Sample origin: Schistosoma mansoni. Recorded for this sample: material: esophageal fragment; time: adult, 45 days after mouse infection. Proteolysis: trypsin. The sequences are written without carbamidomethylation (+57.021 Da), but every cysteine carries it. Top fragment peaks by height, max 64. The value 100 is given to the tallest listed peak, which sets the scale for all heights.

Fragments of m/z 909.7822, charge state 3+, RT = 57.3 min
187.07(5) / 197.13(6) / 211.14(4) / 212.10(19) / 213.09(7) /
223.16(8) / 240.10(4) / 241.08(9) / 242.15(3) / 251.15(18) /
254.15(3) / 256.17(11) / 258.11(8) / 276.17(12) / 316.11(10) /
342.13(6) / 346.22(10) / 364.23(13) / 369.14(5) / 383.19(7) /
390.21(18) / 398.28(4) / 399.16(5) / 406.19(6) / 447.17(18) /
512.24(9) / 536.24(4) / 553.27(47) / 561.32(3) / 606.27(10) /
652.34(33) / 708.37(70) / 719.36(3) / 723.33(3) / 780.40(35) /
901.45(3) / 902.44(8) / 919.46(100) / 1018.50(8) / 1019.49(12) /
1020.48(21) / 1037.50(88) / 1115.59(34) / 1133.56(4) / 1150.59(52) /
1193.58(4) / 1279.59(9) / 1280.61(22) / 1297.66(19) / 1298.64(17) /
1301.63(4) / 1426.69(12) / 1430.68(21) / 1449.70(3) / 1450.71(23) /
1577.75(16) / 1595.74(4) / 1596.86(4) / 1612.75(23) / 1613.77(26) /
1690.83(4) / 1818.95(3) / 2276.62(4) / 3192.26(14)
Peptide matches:
1. HLISQEPNPVGEEFIQEQVYNTR, probability 0.99
Formula: C120H183N33O40
Calculated mass: 2726.3300 Da
Error: -1.9 ppm
Share of listed intensity explained: 82%
Cleavages seen: 14 of 22
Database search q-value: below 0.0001
Fragment ions:
* 197.13 = int. PV
* 212.10 = int. PN
* 223.16 = a2
* 240.10 = int. QE-H2O
* 242.15 = int. IQ
* 251.15 = b2
* 254.15 = int. PVG
* 258.11 = int. QE
* 276.17 = y2
* 316.11 = int. GEE
* 346.22 = b3-H2O
* 364.23 = b3
* 383.19 = int. PVGE
* 390.21 = y3
* 512.24 = int. PVGEE
* 536.24 = y4-NH3
* 553.27 = y4
* 561.32 = b5-H2O
* 652.34 = y5
* 708.37 = b6
* 780.40 = y6
* 901.45 = b8-H2O
* 902.44 = b8-NH3
* 919.46 = b8
* 1019.49 = y8-H2O
* 1020.48 = y8-NH3
* 1037.50 = y8
* 1115.59 = b10
* 1133.56 = y9-NH3
* 1150.59 = y9
* 1280.61 = y10-NH3
* 1297.66 = y10
* 1301.63 = b12
* 1426.69 = y11
* 1430.68 = b13
* 1577.75 = b14
* 1595.74 = y13-NH3
* 1612.75 = y13
* 1613.77 = y13 M+1
* 1690.83 = b15
Another precursor seems to contribute: VGVIGLSSSGELIAESGDK/2 at m/z 909.48, with b3 256.17, y4 406.19, y6 606.27, y7 719.36, y10 1018.50, y13 1279.59, y15 1449.70